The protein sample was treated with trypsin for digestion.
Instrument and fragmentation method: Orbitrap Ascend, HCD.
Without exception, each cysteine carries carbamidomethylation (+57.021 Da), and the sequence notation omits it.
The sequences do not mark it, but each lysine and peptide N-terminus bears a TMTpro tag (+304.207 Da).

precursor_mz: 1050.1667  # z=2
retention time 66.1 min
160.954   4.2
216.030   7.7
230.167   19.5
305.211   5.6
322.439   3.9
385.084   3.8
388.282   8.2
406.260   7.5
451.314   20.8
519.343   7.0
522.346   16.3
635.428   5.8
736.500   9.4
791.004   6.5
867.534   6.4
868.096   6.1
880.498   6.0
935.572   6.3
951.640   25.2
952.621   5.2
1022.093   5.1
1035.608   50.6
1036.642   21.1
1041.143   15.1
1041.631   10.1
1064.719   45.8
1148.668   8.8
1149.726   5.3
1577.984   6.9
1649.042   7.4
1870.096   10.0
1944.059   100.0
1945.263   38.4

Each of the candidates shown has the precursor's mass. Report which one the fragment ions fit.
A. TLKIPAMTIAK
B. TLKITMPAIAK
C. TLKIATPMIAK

Candidate A. The counts of b and y ions that match are 11 for A, 9 for B and 9 for C.

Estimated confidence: 0.99
Assigned peaks: 305.211 whole tag, 406.260 b1, 451.314 y1, 519.343 b2, 522.346 y2, 635.428 y3, 736.500 y4, 791.004 y9++, 867.534 y5, 951.640 b3, 1035.608 y7, 1041.143 p-H2O++, 1064.719 b4, 1577.984 b9, 1649.042 b10